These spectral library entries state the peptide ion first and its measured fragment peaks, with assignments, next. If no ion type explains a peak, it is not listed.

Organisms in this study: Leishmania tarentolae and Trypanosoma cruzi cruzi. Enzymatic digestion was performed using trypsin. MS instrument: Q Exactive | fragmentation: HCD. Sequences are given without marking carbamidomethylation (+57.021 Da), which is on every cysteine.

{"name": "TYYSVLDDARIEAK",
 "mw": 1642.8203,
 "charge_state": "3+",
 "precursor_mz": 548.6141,
 "mz_values": [129.10,130.09,136.08,147.11,159.11,187.11,218.15,223.11,233.09,237.12,251.10,265.12,332.16,350.17,515.78,565.31,608.83,687.42,690.36,802.44,917.47,1030.55,1129.62,1216.65],
 "intensity_values": [7,6,54,9,12,6,14,7,5,100,10,16,11,3,4,3,6,8,6,6,14,21,4,3],
 "assignment": ["y1-H2O+","y1-NH3+","immonium Y","y1+","internal SV-CO","internal SV","y2+","internal YS-CO","internal YS-H2O","a2+","internal YS","b2+","internal YSV-H2O","internal YSV","y9++","y10++","y11++","y6+","y12++","y7+","y8+","y9+","y10+","y11+"]}
Confidence in the match: 0.99

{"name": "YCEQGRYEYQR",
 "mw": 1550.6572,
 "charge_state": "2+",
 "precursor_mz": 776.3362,
 "mz_values": [112.09,136.08,158.09,175.12,296.11,324.10,453.14,466.24,595.28,758.35,954.44,1082.50,1086.43,1211.55,1377.56],
 "intensity_values": [8,71,8,100,9,29,13,65,11,23,28,21,28,23,18],
 "assignment": ["immonium R-NH3","immonium Y","y1-NH3+","y1+","a2+","b2+","b3+","y3+","y4+","y5+","y7-NH3+","y8-NH3+","b8+","y9-NH3+","b10+"]}
Confidence in the match: 0.99